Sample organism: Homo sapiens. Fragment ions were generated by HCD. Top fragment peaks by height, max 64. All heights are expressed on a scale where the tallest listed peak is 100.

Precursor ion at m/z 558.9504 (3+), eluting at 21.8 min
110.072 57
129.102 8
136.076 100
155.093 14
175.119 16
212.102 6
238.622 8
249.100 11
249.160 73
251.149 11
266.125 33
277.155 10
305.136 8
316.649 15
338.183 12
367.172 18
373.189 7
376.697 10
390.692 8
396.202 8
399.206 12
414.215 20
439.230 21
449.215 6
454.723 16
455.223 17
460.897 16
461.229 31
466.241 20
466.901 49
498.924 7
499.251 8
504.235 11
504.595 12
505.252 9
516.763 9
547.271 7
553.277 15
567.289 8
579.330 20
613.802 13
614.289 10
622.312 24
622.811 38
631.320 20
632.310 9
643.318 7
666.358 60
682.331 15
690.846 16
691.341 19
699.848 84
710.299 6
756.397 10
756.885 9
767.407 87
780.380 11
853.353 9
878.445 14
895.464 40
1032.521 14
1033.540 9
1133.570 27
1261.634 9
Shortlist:
#1 YLHQTHQTSLQYR (99%)
Calculated monoisotopic mass: 1673.8274 Da
Share of listed intensity explained: 81%
Bond coverage: 12 of 12
From protein: Cyclin-J (CCNJ, Q5T5M9)
Order taken from the database: none
Peak annotations:
110.072 57 Imm-H
129.102 8 none
136.076 100 Imm-Y
155.093 14 none
175.119 16 y(1)
212.102 6 none
238.622 8 none
249.100 11 none
249.160 73 a(2)
251.149 11 LH internal
266.125 33 HQ internal
277.155 10 b(2)
305.136 8 none
316.649 15 none
338.183 12 y(2)
367.172 18 HQT internal
373.189 7 none
376.697 10 none
390.692 8 b(6)^2+
396.202 8 b(3)-H2O
399.206 12 none
414.215 20 b(3)
439.230 21 y(7)-H2O^2+
449.215 6 y(3)-NH3
454.723 16 b(7)^2+
455.223 17 b(7)^2+ 13C
460.897 16 none
461.229 31 none
466.241 20 y(3)
466.901 49 y(11)^3+
498.924 7 none
499.251 8 none
504.235 11 HQTH internal
504.595 12 y(12)^3+
505.252 9 b(8)^2+
516.763 9 y(8)^2+
547.271 7 none
553.277 15 prec-NH3^3+
567.289 8 y(9)^2+
579.330 20 y(4)
613.802 13 none
614.289 10 none
622.312 24 y(10)-H2O^2+
622.811 38 y(10)-NH3^2+
631.320 20 y(10)^2+
632.310 9 none
643.318 7 b(5)
666.358 60 y(5)
682.331 15 none
690.846 16 y(11)-H2O^2+
691.341 19 y(11)-NH3^2+
699.848 84 y(11)^2+
710.299 6 none
756.397 10 y(12)^2+
756.885 9 none
767.407 87 y(6)
780.380 11 b(6)
853.353 9 none
878.445 14 y(7)-NH3
895.464 40 y(7)
1032.521 14 y(8)
1033.540 9 none
1133.570 27 y(9)
1261.634 9 y(10)